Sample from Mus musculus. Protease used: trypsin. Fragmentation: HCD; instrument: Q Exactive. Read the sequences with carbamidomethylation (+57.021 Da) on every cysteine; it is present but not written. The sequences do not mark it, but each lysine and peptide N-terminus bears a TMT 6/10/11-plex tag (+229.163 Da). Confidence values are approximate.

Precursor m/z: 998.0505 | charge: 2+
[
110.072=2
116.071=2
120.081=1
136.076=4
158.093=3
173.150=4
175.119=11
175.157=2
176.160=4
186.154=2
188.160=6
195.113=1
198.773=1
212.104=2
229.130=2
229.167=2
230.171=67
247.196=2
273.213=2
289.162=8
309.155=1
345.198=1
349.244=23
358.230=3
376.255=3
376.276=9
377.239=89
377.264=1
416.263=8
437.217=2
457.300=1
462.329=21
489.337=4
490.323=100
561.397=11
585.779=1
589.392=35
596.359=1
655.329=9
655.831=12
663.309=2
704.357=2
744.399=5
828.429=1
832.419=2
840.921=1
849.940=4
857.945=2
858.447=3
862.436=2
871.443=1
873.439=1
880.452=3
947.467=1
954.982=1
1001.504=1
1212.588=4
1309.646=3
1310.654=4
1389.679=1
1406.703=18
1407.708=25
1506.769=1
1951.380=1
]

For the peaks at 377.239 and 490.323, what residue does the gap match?
The match is leucine or isoleucine (L/I): gap 113.084, residue mass 113.084.

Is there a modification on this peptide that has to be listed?
No, nothing to report.

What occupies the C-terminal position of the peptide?
Arginine [R].

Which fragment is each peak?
[(175.119, "y1"), (416.263, "y4"), (744.399, "y7"), (873.439, "y8"), (1001.504, "y9"), (1212.588, "y11"), (1309.646, "y12"), (655.329, "y12^2"), (1406.703, "y13"), (377.239, "b1"), (490.323, "b2"), (589.392, "b3"), (158.093, "y1-17"), (229.130, "y2-17"), (1389.679, "y13-17"), (349.244, "a1"), (462.329, "a2"), (561.397, "a3"), (195.113, "internal-PP"), (212.104, "internal-PN"), (309.155, "internal-PPN"), (437.217, "internal-PPNQ"), (663.309, "internal-PPPNQE"), (120.081, "imm. F"), (230.171, "cleaved tag"), (655.831, "y12^2 iso1"), (1310.654, "y12 iso1"), (1407.708, "y13 iso1")]

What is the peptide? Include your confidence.
FLVPPPNQEAQEAVAR
Probability: 99%

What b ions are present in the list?
b1, b2 and b3.

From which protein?
Plectin (Plec, Q9QXS1), residues 1001 to 1016.